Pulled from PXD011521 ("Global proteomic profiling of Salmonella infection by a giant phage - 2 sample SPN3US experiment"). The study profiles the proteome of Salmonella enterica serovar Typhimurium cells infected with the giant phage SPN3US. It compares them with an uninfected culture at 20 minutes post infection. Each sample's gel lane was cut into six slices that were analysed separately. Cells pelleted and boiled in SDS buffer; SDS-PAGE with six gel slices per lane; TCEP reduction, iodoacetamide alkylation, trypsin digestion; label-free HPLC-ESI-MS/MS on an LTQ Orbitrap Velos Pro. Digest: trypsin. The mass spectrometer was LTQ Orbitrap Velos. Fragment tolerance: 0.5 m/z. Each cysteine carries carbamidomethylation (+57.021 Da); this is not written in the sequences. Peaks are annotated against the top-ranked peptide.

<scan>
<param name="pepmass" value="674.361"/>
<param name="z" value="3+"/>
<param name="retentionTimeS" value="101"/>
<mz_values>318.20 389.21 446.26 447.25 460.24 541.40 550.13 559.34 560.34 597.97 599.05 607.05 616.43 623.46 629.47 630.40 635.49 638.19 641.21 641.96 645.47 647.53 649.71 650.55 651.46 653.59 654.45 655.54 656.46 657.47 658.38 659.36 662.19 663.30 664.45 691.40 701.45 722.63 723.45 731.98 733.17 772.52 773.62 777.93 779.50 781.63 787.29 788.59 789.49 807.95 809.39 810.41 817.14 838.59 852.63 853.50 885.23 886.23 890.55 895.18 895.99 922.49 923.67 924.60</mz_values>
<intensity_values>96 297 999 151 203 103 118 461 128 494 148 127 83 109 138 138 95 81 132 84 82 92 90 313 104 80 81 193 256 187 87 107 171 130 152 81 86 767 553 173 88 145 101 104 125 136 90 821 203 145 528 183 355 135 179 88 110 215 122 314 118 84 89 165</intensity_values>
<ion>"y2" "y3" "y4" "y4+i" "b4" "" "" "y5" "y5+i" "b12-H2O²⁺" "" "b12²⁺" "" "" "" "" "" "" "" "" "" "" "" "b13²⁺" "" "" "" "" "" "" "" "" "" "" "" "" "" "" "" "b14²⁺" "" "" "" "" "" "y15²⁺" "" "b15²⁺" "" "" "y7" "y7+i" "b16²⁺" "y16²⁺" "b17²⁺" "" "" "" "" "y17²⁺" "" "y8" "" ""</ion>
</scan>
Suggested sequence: TMLNPGSALLTLSYLGAE[+14.0157]R
Est. probability: 90%
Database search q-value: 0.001
Precursor neutral mass: 2020.061 Da